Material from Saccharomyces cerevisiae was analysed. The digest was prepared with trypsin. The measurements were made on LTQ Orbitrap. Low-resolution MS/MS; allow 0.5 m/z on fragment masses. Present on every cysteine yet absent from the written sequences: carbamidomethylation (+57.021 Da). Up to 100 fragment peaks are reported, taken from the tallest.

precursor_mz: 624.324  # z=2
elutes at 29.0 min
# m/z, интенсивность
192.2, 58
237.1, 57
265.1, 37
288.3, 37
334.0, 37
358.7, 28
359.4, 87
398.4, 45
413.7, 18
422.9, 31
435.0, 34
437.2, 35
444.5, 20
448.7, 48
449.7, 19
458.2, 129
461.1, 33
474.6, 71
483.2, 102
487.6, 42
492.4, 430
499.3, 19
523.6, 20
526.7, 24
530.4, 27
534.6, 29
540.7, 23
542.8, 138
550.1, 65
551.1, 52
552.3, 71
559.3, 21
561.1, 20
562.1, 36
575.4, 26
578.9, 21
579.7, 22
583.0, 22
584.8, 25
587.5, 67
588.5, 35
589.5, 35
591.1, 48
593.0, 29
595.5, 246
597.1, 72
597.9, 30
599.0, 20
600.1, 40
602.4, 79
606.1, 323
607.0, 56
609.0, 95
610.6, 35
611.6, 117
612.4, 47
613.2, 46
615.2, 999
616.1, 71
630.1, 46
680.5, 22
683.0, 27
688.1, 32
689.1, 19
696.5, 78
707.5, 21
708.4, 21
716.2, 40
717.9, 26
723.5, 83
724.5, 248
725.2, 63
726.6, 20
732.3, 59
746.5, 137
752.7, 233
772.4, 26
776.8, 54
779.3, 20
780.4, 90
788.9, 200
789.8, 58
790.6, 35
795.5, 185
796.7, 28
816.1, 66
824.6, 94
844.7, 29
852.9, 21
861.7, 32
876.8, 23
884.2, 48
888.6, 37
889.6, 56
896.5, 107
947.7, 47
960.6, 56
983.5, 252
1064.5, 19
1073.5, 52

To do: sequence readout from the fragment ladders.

Charge 2+ and m/z 624.324 put the neutral mass of the precursor at 1246.633 Da.

With water plus a proton (19.018) as the starting point, the y ladder from the C-terminus reads:
y2 288.3: +269.3 = maybe L/I + R; order not shown
y3 359.4: +71.1 = A
y4 458.2: +98.8 = V
y5 595.5: +137.3 = H
y6 724.5: +129.0 = E
y7 795.5: +71.0 = A
y8 896.5: +101.0 = T
y9 983.5: +87.0 = S
From the final y ion to the full peptide (MH+): 264.1 = maybe T + Y; order not shown

With a proton (1.007) as the starting point, the b ladder from the N-terminus reads:
b2 265.1: +264.1 = maybe T + Y; order not shown
b? 1073.5: +808.4 = an unread stretch
Taking water and the last b ion from MH+ leaves 156.1 = R

Across the two ladders, b 1073.5 to the complement of y 288.3: 113.2 = L/I

The steps fix [264.1]STAEHVALR, where a mass stands for residues that they leave open. L = Leu or Ile.

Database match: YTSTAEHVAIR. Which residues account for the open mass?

YT accounts for the 264.1 gap (calc. 264.111).
The whole peptide comes to 1246.631 Da, against 1246.633 measured.

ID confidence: almost certain, 99%
Annotation: a(2) (237.1) | b(2) (265.1) | y(2) (288.3) | y(3) (359.4) | y(4) (458.2) | y(9)²⁺ (492.4) | y(10)²⁺ (542.8) | y(5) (595.5) | precursor-H2O²⁺ (615.2) | y(6)-NH3 (707.5) | y(6) (724.5) | b(7)-H2O (772.4) | y(7) (795.5) | y(7) 13C (796.7) | y(8) (896.5) | y(9) (983.5) | b(10) (1073.5)